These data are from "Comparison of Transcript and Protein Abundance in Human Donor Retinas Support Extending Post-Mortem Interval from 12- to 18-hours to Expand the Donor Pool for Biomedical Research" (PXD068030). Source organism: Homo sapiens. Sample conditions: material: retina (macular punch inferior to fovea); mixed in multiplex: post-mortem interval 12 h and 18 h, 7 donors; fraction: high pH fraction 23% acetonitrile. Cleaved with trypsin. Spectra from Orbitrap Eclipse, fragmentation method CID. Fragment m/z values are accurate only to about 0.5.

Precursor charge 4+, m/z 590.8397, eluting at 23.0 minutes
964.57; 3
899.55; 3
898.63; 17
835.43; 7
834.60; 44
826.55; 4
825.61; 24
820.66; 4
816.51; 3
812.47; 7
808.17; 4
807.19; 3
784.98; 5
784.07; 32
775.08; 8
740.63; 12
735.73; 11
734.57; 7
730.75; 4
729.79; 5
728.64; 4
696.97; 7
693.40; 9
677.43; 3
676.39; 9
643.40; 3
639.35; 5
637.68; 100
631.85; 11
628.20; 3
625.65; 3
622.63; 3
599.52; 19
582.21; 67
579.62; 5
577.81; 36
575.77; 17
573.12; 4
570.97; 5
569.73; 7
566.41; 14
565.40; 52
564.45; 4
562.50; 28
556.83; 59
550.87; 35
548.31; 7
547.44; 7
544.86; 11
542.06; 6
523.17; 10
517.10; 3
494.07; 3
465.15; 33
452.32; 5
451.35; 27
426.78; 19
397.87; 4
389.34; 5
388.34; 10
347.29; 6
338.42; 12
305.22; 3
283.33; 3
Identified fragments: 426.78: b6³⁺; 451.35: y1; 452.32: y1 M+1; 465.15: b7³⁺; 523.17: b9³⁺; 556.83: b10³⁺; 565.40: y2; 566.41: y2 M+1; 582.21: b5²⁺; 599.52: b11³⁺ or y8²⁺; 637.68: b12³⁺; 639.35: b6²⁺; 676.39: y3-NH3; 677.43: y3-NH3 M+1; 693.40: y3; 696.97: b7²⁺; 734.57: y11²⁺; 740.63: b8²⁺; 784.07: b9²⁺; 812.47: y12²⁺; 825.61: b10-H2O²⁺; 834.60: b10²⁺; 898.63: b11²⁺
Likeliest peptide: (tmtpro)-K(tmtpro)RPATDDSSTQNK(tmtpro)
Estimated probability: 99%
Elemental formula: C81[13C]21H173N23[15N]6O33; Share of listed intensity explained: 65%; From protein: Cyclin-dependent kinase inhibitor 1B (CDKN1B, P46527); Residues: 153-165; Precursor neutral mass: 2359.330 Da